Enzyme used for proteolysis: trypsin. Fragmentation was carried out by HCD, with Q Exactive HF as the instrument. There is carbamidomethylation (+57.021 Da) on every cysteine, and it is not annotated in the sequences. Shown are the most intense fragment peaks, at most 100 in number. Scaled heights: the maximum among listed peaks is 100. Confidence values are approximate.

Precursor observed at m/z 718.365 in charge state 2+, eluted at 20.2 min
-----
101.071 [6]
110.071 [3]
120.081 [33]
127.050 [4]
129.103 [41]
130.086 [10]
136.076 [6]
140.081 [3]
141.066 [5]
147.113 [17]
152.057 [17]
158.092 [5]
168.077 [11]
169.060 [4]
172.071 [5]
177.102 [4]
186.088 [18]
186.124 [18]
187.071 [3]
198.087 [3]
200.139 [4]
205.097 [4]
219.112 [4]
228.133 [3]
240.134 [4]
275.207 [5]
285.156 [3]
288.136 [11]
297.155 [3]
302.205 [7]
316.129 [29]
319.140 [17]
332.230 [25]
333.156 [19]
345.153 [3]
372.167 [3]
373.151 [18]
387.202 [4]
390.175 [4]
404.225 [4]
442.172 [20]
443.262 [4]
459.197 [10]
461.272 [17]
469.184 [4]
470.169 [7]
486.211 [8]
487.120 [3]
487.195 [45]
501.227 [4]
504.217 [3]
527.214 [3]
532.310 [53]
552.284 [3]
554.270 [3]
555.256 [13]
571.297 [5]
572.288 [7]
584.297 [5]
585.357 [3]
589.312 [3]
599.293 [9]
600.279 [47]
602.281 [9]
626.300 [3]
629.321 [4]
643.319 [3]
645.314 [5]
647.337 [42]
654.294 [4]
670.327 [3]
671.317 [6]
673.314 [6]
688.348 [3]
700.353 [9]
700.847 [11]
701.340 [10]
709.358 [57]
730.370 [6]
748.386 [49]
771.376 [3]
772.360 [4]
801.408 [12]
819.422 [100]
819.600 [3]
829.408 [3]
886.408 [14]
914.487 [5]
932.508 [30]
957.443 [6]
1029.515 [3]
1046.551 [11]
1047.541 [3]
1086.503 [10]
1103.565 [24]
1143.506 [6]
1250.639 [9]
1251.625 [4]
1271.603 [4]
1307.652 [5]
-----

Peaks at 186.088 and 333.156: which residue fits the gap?
The residue mass of phenylalanine (F) is 147.068, which matches the gap of 147.068.

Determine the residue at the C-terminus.
K = lysine.

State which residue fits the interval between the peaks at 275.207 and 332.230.
Peak-to-peak difference 57.023; matches glycine (G), residue mass 57.021.

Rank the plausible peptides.
QGFGNIATN(+0.98)AEGKK
How sure: 99%
Not ruled out: nothing close

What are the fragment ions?
a1 101.07
imm F 120.08
y1-H2O 129.10
y1-NH3 130.09
y1 147.11
a2 158.09
b2-H2O 168.08
b2-NH3 169.06
GN internal 172.07
GF-CO internal 177.10
b2 186.09
GK internal 186.12
N(+0.98)A internal 187.07
NI-CO internal 200.14
GF internal 205.10
NI internal 228.13
y2 275.21
GNI internal 285.16
b3-NH3 316.13
FGN internal 319.14
y3 332.23
b3 333.16
b4-H2O 372.17
b4-NH3 373.15
b4 390.18
y4-H2O 443.26
y4 461.27
b5-H2O 486.21
b5-NH3 487.20
b5 504.22
y5 532.31
y11 2+ 552.28
b6-H2O 599.29
b6-NH3 600.28
y6-H2O 629.32
b13 2+ 645.31
y6 647.34
b7-H2O 670.33
b7-NH3 671.32
b7 688.35
parent-H2O 2+ 709.36
y7-H2O 730.37
y7 748.39
b8-H2O 771.38
b8-NH3 772.36
y8-H2O 801.41
y8 819.42
b9-H2O 886.41
y9-H2O 914.49
y9 932.51
b10-H2O 957.44
y10-NH3 1029.52
y10 1046.55
y11 1103.57
b12-H2O 1143.51
y12 1250.64
b13-H2O 1271.60
y13 1307.65

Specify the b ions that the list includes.
b2, b3, b4, b5, b7 and b13.

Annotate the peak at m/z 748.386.
The peak at m/z 748.386 is the ion y7, which here means the last 7 residues (TNAEGKK), charge 1+.

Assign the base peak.
It is y8 at m/z 819.422: the last 8 residues (ATNAEGKK), charge 1+.